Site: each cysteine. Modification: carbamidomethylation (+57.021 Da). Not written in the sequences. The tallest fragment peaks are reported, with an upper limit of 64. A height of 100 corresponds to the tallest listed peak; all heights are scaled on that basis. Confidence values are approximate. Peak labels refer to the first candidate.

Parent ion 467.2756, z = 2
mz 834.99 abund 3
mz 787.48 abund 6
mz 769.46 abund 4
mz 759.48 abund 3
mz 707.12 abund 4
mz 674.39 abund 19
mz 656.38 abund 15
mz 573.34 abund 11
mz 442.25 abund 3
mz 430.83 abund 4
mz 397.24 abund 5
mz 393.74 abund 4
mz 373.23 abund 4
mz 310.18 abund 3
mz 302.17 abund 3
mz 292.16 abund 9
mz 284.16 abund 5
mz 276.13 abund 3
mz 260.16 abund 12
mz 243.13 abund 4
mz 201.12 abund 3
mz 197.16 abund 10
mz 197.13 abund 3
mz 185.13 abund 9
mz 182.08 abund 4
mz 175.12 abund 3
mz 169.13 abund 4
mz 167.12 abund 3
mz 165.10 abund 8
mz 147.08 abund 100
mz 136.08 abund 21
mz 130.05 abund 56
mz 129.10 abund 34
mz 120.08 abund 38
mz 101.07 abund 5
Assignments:
- 101.07: immonium Q
- 130.05: y(1)-NH3
- 147.08: y(1)
- 201.12: int(LS)
- 243.13: y(2)-NH3
- 260.16: y(2)
- 284.16: int(SLT-H2O)
- 302.17: int(SLT)
- 373.23: b(3)
- 442.25: b(4)-H2O
- 573.34: b(5)
- 656.38: b(6)-H2O
- 674.39: b(6)
- 759.48: a(7)
- 769.46: b(7)-H2O
- 787.48: b(7)
Call: KMLSLTLQ
Conf.: almost certain
Molecular formula: C41H76N10O12S
Calculated mass: 932.5365 Da
Explained intensity: 59%
Backbone bonds with an ion: 4 of 7
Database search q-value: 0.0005
Protein: Aconitate hydratase B (acnB, B9L6J0)
Neutral mass: 932.537 Da

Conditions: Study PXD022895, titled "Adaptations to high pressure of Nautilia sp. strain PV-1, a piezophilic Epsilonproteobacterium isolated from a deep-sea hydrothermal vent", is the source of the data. Origin (species): Nautilia sp. PV-1. Recorded for this sample: strain: PV-1; material: cells; genome: NZ_CP026530. Proteins were subjected to digestion with trypsin. The data come from Q Exactive HF.